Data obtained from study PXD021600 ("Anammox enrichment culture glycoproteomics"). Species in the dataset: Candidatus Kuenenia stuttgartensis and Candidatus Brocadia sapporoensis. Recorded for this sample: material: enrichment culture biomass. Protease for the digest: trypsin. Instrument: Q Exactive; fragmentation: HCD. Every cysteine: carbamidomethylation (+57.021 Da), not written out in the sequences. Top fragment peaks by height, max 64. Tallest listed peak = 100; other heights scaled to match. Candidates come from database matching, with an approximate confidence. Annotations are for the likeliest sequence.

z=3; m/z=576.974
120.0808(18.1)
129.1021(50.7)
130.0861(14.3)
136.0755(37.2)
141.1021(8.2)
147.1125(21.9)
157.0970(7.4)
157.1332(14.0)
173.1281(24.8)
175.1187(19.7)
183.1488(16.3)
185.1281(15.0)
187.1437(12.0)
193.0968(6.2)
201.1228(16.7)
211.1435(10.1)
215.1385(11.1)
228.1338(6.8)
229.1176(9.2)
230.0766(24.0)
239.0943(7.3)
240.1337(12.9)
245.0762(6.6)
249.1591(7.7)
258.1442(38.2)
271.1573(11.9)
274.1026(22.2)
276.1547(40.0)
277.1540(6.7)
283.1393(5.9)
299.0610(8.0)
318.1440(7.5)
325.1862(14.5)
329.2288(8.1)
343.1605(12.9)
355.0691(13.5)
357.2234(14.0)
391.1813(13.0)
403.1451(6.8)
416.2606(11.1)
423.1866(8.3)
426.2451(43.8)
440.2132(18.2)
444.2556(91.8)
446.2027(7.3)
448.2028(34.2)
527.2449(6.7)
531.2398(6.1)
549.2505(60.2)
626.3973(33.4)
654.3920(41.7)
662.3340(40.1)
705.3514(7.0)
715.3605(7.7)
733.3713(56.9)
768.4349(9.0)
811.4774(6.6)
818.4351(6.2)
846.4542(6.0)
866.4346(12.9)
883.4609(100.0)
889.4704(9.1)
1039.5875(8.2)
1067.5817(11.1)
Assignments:
  147.1125 y1
  276.1547 y2
  391.1813 y3
  448.2028 y4
  549.2505 y5
  662.3340 y6
  733.3713 y7
  846.4542 y8
  357.2234 b3
  444.2556 b4
  271.1573 b5(2+)
  654.3920 b6
  768.4349 b7
  883.4609 b8
  1067.5817 b10
  129.1021 y1-H2O
  130.0861 y1-NH3
  258.1442 y2-H2O
  531.2398 y5-H2O
  715.3605 y7-H2O
  426.2451 b4-H2O
  866.4346 b8-NH3
  329.2288 a3
  416.2606 a4
  626.3973 a6
  1039.5875 a10
  157.1332 int. LA-CO
  173.1281 int. SI-CO
  183.1488 int. PL-CO
  185.1281 int. LA
  187.1437 int. LT-CO
  201.1228 int. SI
  211.1435 int. PL
  215.1385 int. LT
  228.1338 int. LN
  229.1176 int. DL
  230.0766 int. ND
  245.0762 int. DE
  274.1026 int. TGD
  325.1862 int. PLN
  343.1605 int. LND
  403.1451 int. TGDE
  440.2132 int. PLND
Interpretation: RSISPLNDLALTGDEK [0.99]
Chemical formula: C73H125N21O27 | Backbone bonds with an ion: 13 of 15 | Measured neutral mass: 1727.900 Da